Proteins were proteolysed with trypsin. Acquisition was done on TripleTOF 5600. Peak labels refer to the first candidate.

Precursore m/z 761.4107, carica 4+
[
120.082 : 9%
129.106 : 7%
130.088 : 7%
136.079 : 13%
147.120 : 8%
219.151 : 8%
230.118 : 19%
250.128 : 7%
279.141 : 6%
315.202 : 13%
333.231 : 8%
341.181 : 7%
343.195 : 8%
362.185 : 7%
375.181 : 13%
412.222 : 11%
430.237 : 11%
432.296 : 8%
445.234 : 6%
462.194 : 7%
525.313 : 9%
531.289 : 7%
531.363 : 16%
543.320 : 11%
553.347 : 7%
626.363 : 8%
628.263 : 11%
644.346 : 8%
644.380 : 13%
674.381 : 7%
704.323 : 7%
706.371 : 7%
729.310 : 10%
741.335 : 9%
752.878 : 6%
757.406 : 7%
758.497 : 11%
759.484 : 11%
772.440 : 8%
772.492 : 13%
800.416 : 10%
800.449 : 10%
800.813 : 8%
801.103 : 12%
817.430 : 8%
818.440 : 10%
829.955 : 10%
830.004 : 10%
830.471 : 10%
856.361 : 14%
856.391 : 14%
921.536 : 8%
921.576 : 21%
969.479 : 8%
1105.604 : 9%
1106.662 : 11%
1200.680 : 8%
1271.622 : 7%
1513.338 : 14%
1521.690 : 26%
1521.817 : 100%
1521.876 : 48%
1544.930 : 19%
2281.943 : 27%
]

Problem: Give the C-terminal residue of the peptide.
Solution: K, lysine.

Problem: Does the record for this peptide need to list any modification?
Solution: Negative.

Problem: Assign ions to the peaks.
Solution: 432.296 -> y4, 531.363 -> y5, 758.497 -> y7, 921.536 -> y8, 1105.604 -> y10, 674.381 -> y12²⁺, 772.440 -> y14²⁺, 829.955 -> y15²⁺, 800.416 -> y22³⁺, 230.118 -> b3, 343.195 -> b4, 430.237 -> b5, 543.320 -> b6, 644.346 -> b7, 1271.622 -> b13, 969.479 -> b19²⁺, 130.088 -> y1-NH3, 315.202 -> y3-H2O, 412.222 -> b5-H2O, 525.313 -> b6-H2O, 626.363 -> b7-H2O, 462.194 -> int(NPSY), 628.263 -> int(PEGSQE), 830.471 -> y15²⁺ M+1

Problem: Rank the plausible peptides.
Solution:
1) TGAISLTPEGSQELDPVKNPSYNLVVSVK	secure

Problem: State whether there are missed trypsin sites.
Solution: 1 found, after K18.

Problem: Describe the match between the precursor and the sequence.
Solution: Error in ppm: +7.1 (calculated m/z 761.4053).

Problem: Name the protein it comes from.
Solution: Cadherin-17 (Cdh17, Q9R100), residues 185 to 213.